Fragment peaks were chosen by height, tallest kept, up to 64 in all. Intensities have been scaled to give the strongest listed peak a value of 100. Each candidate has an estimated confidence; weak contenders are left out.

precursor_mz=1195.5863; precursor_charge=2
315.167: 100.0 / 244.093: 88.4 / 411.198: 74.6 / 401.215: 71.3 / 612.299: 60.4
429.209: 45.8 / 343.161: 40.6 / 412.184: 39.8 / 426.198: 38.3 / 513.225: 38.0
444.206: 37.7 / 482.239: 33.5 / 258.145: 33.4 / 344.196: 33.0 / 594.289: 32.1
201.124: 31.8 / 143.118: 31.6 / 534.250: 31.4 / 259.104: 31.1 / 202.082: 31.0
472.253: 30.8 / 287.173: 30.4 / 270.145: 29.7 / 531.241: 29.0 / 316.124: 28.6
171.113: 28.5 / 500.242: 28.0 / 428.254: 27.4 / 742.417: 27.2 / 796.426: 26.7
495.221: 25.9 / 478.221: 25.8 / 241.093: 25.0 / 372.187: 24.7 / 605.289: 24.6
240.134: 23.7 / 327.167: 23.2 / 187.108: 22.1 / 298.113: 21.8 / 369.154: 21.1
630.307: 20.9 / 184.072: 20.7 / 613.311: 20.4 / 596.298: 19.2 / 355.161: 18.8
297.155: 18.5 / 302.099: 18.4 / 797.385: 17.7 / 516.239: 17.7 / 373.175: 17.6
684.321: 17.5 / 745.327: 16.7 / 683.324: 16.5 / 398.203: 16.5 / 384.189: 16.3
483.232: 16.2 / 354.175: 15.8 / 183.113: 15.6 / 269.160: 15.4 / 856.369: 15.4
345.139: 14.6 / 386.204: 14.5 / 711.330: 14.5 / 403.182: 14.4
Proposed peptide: AGDVTSVDEGIGSGLLSNLAGGGSGIS
Confidence: 90%
Chemical formula: C98H164N28O41; Matched intensity: 41%; Backbone bonds with an ion: 8 of 26; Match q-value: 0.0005; Cleavage: one end was not made by the enzyme; Residues the ladder does not order: A1-D3, E9-L19, G21-S27
Fragment annotation:
315.167: 100.0 = a4 / 244.093: 88.4 = b3 / 411.198: 74.6 = n/a / 401.215: 71.3 = n/a / 612.299: 60.4 = b7-H2O
429.209: 45.8 = n/a / 343.161: 40.6 = b4 / 412.184: 39.8 = n/a / 426.198: 38.3 = b5-H2O / 513.225: 38.0 = b6-H2O
444.206: 37.7 = b5 / 482.239: 33.5 = n/a / 258.145: 33.4 = y3-H2O / 344.196: 33.0 = n/a / 594.289: 32.1 = n/a
201.124: 31.8 = y2-H2O / 143.118: 31.6 = n/a / 534.250: 31.4 = y7 / 259.104: 31.1 = internal GGGS / 202.082: 31.0 = internal GSG
472.253: 30.8 = n/a / 287.173: 30.4 = n/a / 270.145: 29.7 = n/a / 531.241: 29.0 = b6 / 316.124: 28.6 = n/a
171.113: 28.5 = n/a / 500.242: 28.0 = n/a / 428.254: 27.4 = n/a / 742.417: 27.2 = n/a / 796.426: 26.7 = n/a
495.221: 25.9 = n/a / 478.221: 25.8 = n/a / 241.093: 25.0 = n/a / 372.187: 24.7 = n/a / 605.289: 24.6 = y8
240.134: 23.7 = n/a / 327.167: 23.2 = n/a / 187.108: 22.1 = n/a / 298.113: 21.8 = n/a / 369.154: 21.1 = n/a
630.307: 20.9 = b7 / 184.072: 20.7 = internal GSG-H2O / 613.311: 20.4 = n/a / 596.298: 19.2 = n/a / 355.161: 18.8 = n/a
297.155: 18.5 = n/a / 302.099: 18.4 = internal DEG / 797.385: 17.7 = n/a / 516.239: 17.7 = y7-H2O / 373.175: 17.6 = n/a
684.321: 17.5 = n/a / 745.327: 16.7 = b8 / 683.324: 16.5 = n/a / 398.203: 16.5 = n/a / 384.189: 16.3 = n/a
483.232: 16.2 = n/a / 354.175: 15.8 = n/a / 183.113: 15.6 = n/a / 269.160: 15.4 = n/a / 856.369: 15.4 = b9-H2O
345.139: 14.6 = n/a / 386.204: 14.5 = internal SNLA / 711.330: 14.5 = n/a / 403.182: 14.4 = internal DVTS

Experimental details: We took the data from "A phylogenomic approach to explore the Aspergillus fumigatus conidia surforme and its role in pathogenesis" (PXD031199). Sample conditions: material: conidial surface peptides (trypsin shaving); medium: potato dextrose agar. Enzyme: trypsin. Which instrument? Q Exactive HF.